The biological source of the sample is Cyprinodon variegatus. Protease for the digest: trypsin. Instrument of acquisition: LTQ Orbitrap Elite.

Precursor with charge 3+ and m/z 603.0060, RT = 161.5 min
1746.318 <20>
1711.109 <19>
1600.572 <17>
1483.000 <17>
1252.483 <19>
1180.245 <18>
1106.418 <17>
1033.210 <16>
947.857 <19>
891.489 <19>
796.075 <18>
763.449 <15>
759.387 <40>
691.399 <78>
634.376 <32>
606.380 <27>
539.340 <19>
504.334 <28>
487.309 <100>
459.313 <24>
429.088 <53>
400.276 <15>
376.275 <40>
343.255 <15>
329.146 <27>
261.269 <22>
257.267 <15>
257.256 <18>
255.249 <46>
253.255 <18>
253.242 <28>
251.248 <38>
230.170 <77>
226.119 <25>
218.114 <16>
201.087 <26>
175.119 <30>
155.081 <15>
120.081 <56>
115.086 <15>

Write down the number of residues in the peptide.
It contains 14 residues.

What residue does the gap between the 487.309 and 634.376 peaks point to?
That is a gap of 147.067, so it matches phenylalanine (F) (residue mass 147.068).

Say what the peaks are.
175.119  y(1) +R
891.489  y(7)
343.255  b(1) +(tmt)-I
400.276  b(2) +G
487.309  b(3) +S
634.376  b(4) +F
691.399  b(5) +G
459.313  a(3)
606.380  a(4)
120.081  imm(F)
230.170  cleaved tag

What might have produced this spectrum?
(tmt)-IGSFGPQEDVLFLR - 98%

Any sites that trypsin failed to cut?
Missed sites: 0.

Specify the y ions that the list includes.
y1 and y7.